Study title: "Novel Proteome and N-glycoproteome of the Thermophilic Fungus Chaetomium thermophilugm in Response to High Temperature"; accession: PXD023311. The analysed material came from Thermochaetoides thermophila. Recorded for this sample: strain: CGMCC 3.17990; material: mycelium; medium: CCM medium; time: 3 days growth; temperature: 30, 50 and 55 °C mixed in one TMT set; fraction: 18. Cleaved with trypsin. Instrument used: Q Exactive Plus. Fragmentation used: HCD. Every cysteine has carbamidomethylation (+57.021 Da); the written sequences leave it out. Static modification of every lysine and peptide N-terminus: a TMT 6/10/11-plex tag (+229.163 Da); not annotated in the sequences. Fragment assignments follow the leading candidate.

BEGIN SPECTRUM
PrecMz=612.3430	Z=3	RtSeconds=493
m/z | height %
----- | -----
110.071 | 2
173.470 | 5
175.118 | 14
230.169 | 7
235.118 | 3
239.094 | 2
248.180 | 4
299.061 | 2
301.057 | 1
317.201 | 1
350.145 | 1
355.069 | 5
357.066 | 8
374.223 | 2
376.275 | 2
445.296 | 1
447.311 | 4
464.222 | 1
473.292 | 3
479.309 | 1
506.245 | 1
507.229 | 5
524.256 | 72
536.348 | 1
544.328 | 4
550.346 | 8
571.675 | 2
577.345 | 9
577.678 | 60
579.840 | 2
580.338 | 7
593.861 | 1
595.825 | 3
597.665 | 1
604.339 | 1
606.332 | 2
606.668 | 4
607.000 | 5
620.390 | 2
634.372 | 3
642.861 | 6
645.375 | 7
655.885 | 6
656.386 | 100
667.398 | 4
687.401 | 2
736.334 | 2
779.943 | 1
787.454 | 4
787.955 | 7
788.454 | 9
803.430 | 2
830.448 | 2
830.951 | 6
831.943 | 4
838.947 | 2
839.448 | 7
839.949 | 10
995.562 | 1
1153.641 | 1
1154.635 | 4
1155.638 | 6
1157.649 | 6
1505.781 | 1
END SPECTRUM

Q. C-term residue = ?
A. Arginine, i.e. R.

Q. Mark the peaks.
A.
- y1 +R, 175.118
- y4 +PHD, 524.256
- y6 +PD, 736.334
- y8²⁺ +PK, 595.825
- b1 +S, 317.201
- b2 +G, 374.223
- b3 +V, 473.292
- b4 +A, 544.328
- b5 +T, 645.375
- b7²⁺ +PK, 550.346
- b9²⁺ +PD, 656.386
- b12²⁺ +PHD, 830.951
- y4-H2O, 506.245
- y4-NH3, 507.229
- a3, 445.296
- precursor-NH3³⁺, 606.668
- internal PH, 235.118
- internal DPH, 350.145
- internal PKPD, 667.398
- imm. H, 110.071
- whole tag, 230.169
- precursor-NH3³⁺ M+1, 607.000

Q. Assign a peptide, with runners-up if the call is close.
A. SGVATPKPDPHDR [99%]

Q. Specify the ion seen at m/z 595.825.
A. That peak, m/z 595.825, is y8²⁺: the last 8 residues (PKPDPHDR), charge 2+.

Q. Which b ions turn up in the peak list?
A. b1, b2, b3, b4, b5, b7, b9 and b12.

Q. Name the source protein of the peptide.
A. non-specific serine/threonine protein kinase (CTHT_0054760, G0SBT9, Chaetomium thermophilum), residues 30 to 42.